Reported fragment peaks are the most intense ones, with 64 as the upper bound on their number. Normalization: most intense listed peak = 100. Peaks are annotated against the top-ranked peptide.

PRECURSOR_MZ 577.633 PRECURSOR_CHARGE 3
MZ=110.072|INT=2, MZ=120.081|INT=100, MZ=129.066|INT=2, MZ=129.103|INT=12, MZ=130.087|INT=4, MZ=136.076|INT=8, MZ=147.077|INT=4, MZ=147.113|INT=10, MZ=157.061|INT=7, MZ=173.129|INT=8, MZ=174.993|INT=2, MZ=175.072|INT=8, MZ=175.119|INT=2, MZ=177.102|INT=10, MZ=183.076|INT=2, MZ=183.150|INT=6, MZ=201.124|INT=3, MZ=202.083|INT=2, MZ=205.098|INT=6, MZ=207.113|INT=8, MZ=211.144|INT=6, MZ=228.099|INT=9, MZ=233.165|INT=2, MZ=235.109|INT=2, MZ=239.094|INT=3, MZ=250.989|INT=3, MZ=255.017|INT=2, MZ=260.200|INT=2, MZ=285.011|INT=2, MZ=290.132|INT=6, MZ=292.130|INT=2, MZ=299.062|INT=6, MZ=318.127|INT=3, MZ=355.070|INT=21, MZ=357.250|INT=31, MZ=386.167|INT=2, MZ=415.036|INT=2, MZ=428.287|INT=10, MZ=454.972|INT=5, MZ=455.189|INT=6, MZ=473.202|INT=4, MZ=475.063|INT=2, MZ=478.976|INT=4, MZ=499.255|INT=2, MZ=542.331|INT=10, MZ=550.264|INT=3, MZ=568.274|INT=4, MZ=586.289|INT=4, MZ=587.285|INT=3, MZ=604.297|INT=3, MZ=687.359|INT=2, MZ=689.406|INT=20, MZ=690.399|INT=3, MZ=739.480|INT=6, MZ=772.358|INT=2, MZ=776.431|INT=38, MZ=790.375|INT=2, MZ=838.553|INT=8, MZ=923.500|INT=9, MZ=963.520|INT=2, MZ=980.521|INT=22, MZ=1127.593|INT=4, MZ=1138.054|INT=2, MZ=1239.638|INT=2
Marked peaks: 147.113 = y1, 260.200 = y2, 357.250 = y3, 428.287 = y4, 542.331 = y5, 689.406 = y6, 776.431 = y7, 923.500 = y8, 980.521 = y9, 1127.593 = y10, 175.072 = b2, 604.297 = b7, 129.103 = y1-H2O, 130.087 = y1-NH3, 157.061 = b2-H2O, 228.099 = b3-H2O, 386.167 = b5-H2O, 473.202 = b6-H2O, 586.289 = b7-H2O, 790.375 = b9-H2O, 147.077 = a2, 173.129 = internal SL-CO, 177.102 = internal FG-CO, 183.150 = internal PL-CO, 201.124 = internal SL, 205.098 = internal FG, 207.113 = internal FS-CO, 211.144 = internal PL, 235.109 = internal FS, 292.130 = internal GFS, 120.081 = immonium F
Call: SSATGSLFGFSFNAPLK
Probability correct: 99%
Mods: none | Chemical formula: C80H119N19O24 | Matched intensity: 74% | Bond coverage: 11 of 16 | Order not fixed by the main ion series: A3-L7

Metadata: Sample source (organism): Homo sapiens. Fragmentation technique: HCD.